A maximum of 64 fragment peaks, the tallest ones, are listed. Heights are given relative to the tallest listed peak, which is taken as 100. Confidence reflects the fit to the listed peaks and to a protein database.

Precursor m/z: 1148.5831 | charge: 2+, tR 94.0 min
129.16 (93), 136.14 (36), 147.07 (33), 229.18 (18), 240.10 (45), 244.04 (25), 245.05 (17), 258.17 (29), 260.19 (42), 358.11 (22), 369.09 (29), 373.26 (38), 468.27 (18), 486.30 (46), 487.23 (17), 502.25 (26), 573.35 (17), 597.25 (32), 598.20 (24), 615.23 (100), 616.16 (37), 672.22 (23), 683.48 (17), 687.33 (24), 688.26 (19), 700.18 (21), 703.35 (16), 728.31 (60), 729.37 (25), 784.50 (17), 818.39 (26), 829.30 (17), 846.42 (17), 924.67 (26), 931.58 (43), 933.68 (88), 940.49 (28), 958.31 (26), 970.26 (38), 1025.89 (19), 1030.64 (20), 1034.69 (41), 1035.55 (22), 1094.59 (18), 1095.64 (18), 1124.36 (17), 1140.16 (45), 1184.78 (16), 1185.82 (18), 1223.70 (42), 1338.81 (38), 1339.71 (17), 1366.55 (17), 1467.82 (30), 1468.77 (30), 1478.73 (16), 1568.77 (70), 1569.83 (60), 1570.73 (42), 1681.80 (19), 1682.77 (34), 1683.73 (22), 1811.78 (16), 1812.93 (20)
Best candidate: IDEKEITEDEYLMNSLILK (99%)
Modifications: none | Calculated monoisotopic mass: 2295.1556 Da | Precursor mass error: -1.7 ppm | Share of listed intensity explained: 60% | Cleavages seen: 15 of 18 | Protein match: GB1/RHD3-type G domain-containing protein (Q6DCG7) | Protein positions: 190-208 | Protein's organism: Xenopus laevis | Observed mass: 2295.152 Da | Stretches of unproven order: I1-D2, K4-E5, S15-L16
Ion assignments:
ion	m/z
y1-H2O	129.16
imm. Y	136.14
y1	147.07
b2	229.18
y2	260.19
b3	358.11
y3	373.26
b4-H2O	468.27
y4 or b4	486.30
y5	573.35
b5-H2O	597.25
b5	615.23
b5 isotope	616.16
b11++	683.48
y6	687.33
b6	728.31
b6 isotope	729.37
y7	818.39
b7	829.30
y8	931.58
b8-H2O	940.49
y16++	970.26
y17++	1034.69
y9	1094.59
y10	1223.70
y11	1338.81
y11 isotope	1339.71
y12	1467.82
y12 isotope	1468.77
b12	1478.73
y13	1568.77
y13 isotope	1569.83
y14	1681.80

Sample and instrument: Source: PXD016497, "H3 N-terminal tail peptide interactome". Sample organism: Xenopus laevis. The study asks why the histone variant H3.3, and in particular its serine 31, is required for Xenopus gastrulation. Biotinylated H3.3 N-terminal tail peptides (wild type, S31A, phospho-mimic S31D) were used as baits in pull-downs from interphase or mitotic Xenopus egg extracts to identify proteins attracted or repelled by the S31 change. Recorded for this sample: material: egg extract; extract: biotinylated H3.3 N-terminal tail peptide pull-down, streptavidin beads. Peptides were produced with trypsin as the protease. Instrument and fragmentation method: Orbitrap Fusion, HCD. Fragment masses are of low resolution, good to about 0.5 m/z.